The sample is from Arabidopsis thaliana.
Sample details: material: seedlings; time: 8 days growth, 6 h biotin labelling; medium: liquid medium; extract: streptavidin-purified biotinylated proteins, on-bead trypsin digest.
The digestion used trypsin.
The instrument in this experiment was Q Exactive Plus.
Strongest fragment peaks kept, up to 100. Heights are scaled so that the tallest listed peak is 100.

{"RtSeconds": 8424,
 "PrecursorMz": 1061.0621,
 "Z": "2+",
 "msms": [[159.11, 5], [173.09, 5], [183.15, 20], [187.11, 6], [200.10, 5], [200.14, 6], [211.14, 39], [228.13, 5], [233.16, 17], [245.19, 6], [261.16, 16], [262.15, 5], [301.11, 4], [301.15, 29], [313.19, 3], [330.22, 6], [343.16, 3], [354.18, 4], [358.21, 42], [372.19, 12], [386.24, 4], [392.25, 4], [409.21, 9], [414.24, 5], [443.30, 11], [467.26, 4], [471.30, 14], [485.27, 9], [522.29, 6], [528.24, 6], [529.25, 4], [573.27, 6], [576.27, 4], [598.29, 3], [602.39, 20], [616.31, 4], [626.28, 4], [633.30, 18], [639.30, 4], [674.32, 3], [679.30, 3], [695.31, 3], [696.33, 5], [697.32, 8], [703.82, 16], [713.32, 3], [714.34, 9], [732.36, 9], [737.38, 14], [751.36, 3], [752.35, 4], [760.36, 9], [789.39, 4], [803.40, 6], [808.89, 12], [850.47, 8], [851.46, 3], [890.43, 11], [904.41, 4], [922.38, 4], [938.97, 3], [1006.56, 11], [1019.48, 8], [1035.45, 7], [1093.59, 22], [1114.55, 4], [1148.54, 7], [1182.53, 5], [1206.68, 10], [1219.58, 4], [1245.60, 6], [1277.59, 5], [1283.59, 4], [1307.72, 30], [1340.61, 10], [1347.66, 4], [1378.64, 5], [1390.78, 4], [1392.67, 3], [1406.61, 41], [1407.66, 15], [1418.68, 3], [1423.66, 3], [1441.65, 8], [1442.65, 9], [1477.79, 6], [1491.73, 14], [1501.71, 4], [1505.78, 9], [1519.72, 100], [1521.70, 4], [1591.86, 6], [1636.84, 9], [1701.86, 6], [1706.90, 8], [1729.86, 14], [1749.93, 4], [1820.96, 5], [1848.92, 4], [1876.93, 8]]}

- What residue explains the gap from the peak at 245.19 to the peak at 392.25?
  Between the peaks lies a gap of 147.06, matching phenylalanine (F), for which the residue mass is 147.07.

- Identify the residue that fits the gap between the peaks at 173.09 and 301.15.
  The two peaks differ by 128.06; this matches glutamine (Q), residue mass 128.06.

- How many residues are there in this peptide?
  Length: 18 residues.

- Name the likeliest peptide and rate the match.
  TAQALMDFNREELPLFIL
Confidence: fairly confident, 90%
Also possible: none

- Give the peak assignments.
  {"173.09": "b2", "245.19": "y2", "301.15": "b3", "313.19": "internal QAL", "354.18": "b4-H2O", "358.21": "internal PLF", "372.19": "b4", "392.25": "y3", "467.26": "b5-H2O", "471.30": "internal LPLF", "485.27": "b5", "602.39": "y5", "616.31": "b6", "639.30": "b11 2+", "695.31": "b12-NH3 2+", "703.82": "b12 2+", "713.32": "b7-H2O", "751.36": "b13-H2O 2+", "760.36": "b13 2+", "808.89": "b14 2+", "938.97": "b16 2+", "1148.54": "b10", "1277.59": "b11", "1390.78": "y11", "1491.73": "a13", "1501.71": "b13-H2O", "1519.72": "b13", "1636.84": "y13", "1701.86": "a15", "1729.86": "b15", "1749.93": "y14", "1820.96": "y15", "1848.92": "a16", "1876.93": "b16"}

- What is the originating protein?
  Acetyl-CoA carboxylase 1 (ACC1, Q38970), residues 1940 to 1957; the same sequence is also encoded elsewhere (other genes: 3).

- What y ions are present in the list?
  y2, y3, y5, y11, y13, y14 and y15.

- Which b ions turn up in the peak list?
  b2, b3, b4, b5, b6, b10, b11, b12, b13, b14, b15 and b16.